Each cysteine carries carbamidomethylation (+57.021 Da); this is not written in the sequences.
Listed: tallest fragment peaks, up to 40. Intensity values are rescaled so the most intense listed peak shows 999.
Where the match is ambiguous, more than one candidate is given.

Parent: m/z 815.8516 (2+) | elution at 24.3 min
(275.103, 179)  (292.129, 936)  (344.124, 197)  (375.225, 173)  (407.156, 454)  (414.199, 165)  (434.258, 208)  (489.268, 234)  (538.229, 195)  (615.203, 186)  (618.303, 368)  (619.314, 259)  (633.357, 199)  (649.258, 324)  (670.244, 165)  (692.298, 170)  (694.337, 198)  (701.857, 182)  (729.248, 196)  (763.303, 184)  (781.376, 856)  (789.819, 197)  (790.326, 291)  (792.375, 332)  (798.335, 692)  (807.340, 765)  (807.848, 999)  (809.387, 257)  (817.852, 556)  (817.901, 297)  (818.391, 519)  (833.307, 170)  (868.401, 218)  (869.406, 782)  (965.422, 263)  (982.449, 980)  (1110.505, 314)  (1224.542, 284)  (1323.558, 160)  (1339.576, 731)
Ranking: {"YQDNQNSYENDIK": "firm"}
Modifications: none; Chemical formula: C68H99N19O28; Theoretical neutral mass: 1629.6907 Da; Mass error: -1.3 ppm; Precursor neutral mass: 1629.689 Da
Assignments:
  807.848 p-NH3^2 iso1
  982.449 y8
  292.129 b2
  781.376 y6
  807.340 p-NH3^2
  1339.576 y11
  407.156 b3
  618.303 y5
  649.258 b5
  1110.505 y9
  1224.542 y10
  965.422 y8-NH3
  489.268 y4
  868.401 y7
  763.303 b6
  275.103 b2-NH3
  375.225 y3
  833.307 b7-NH3

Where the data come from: Sample: Adineta vaga. Peptides were produced with trypsin as the protease. MS instrument: timsTOF Pro.